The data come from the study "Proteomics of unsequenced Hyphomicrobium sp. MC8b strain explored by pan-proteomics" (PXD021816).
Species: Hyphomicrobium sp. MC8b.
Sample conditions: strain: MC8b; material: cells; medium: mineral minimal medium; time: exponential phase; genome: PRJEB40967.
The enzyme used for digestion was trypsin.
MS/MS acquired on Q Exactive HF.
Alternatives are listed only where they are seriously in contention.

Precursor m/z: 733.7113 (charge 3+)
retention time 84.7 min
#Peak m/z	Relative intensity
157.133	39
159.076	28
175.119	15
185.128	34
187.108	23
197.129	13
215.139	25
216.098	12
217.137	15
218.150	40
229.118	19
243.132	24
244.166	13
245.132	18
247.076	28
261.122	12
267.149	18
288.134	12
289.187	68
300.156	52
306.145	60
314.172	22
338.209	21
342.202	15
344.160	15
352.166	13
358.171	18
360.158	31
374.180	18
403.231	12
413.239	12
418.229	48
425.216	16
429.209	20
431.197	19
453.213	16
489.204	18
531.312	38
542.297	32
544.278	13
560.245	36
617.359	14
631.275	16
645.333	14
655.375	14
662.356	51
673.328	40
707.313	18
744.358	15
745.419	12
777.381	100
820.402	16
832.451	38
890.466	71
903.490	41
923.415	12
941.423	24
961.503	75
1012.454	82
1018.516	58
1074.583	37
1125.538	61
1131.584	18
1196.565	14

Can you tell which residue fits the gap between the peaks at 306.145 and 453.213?
The two peaks differ by 147.068; this matches phenylalanine (F), residue mass 147.068.

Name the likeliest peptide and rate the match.
TGFFMGGKDAILALDMIEAAK [99%]

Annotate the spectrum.
  157.13 int AI-28
  159.08 b2
  185.13 int AI
  215.14 int IE-28
  217.14 int MI-28
  218.15 y2
  229.12 int LD
  243.13 int IE
  245.13 int MI
  247.08 int DM
  288.13 b3-18
  289.19 y3
  300.16 int DAI
  306.15 b3
  314.17 int IEA
  352.17 int GFF
  358.17 int GGKD
  360.16 int LDM
  413.24 int DAIL
  418.23 y4
  425.22 a4
  431.20 int ALDM
  453.21 b4
  489.20 int DMIE
  531.31 y5
  645.33 y6-17
  662.36 y6
  777.38 y7
  890.47 y8
  923.42 b9-18
  941.42 b9
  961.50 y9
  1012.45 b10
  1074.58 y10
  1125.54 b11

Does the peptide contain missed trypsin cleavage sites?
n = 1; after K8.

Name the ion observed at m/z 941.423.
The peak at m/z 941.423 is the ion b9, which here means the first 9 residues (TGFFMGGKD), charge 1+.